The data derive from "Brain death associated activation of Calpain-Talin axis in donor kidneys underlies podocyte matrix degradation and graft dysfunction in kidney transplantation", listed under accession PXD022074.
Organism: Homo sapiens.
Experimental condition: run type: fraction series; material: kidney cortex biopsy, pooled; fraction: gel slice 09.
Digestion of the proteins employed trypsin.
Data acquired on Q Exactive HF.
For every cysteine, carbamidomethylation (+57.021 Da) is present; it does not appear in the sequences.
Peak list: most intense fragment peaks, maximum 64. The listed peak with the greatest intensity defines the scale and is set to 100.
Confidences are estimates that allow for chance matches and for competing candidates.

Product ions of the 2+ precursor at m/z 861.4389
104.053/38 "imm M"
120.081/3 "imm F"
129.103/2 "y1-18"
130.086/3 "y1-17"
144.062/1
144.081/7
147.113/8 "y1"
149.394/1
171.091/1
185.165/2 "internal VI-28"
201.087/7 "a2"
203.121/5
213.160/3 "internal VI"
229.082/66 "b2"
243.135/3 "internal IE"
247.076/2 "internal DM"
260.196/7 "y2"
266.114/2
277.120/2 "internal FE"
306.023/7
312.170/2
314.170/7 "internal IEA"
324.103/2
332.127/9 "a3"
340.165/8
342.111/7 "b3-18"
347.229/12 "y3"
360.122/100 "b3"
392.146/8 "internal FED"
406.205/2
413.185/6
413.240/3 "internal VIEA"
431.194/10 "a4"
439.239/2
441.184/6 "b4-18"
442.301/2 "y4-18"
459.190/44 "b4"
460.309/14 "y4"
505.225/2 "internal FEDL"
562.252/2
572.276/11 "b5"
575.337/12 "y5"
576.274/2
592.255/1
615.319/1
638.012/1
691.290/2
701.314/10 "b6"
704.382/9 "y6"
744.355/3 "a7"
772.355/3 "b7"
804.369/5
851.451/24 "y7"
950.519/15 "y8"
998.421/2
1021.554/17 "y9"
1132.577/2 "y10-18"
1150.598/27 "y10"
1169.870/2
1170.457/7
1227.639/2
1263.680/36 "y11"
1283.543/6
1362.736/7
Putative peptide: (+42.01)-ADMVIEAVFEDLSLK
Confidence: highly likely, 85%
Also possible: something else [less likely, 15%]
Modifications: acetylation on the N-terminus
Elemental formula: C77H124N16O26S
Precursor error: +2.3 ppm
Bonds covered: 13 of 14
Taxon: Homo sapiens
Observed mass: 1720.863 Da